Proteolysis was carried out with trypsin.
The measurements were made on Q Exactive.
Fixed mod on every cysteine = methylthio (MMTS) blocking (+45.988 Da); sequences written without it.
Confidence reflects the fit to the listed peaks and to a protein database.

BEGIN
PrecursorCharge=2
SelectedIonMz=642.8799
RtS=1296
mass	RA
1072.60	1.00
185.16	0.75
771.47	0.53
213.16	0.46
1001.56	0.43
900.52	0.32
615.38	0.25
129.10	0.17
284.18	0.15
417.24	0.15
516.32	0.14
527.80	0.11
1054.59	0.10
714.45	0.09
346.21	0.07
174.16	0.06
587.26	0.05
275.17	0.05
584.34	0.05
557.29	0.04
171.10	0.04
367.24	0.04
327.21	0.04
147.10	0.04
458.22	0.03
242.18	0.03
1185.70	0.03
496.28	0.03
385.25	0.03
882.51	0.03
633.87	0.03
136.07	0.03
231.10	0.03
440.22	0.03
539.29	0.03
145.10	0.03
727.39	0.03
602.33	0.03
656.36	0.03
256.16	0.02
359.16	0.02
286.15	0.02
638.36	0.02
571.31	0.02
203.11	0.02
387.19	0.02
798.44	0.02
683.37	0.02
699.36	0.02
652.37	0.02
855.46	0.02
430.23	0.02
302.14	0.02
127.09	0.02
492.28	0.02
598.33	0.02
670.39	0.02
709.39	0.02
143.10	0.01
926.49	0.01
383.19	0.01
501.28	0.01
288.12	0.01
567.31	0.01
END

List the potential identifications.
{"VIATEGVVVAAGAK": "99%"}

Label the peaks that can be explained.
y3 275.17, y4 346.21, y6 516.32, y7 615.38, y8 714.45, y9 771.47, y10 900.52, y11 1001.56, y11²⁺ 501.28, y12 1072.60, b2 213.16, b4 385.25, b6 571.31, y1-H2O 129.10, y10-H2O 882.51, y11-H2O²⁺ 492.28, y12-H2O 1054.59, y12-H2O²⁺ 527.80, y13-H2O²⁺ 584.34, b4-H2O 367.24, b5-H2O 496.28, b7-H2O 652.37, a2 185.16, int. TE 231.10, int. TEG 288.12, int. ATE 302.14, int. TEGV 387.19

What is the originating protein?
Secreted protein CSS1 (CSS1, P40442), residues 324 to 337.

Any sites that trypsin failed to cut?
No.

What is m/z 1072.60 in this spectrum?
m/z 1072.60, ion y12, the last 12 residues (ATEGVVVAAGAK), charge 1+.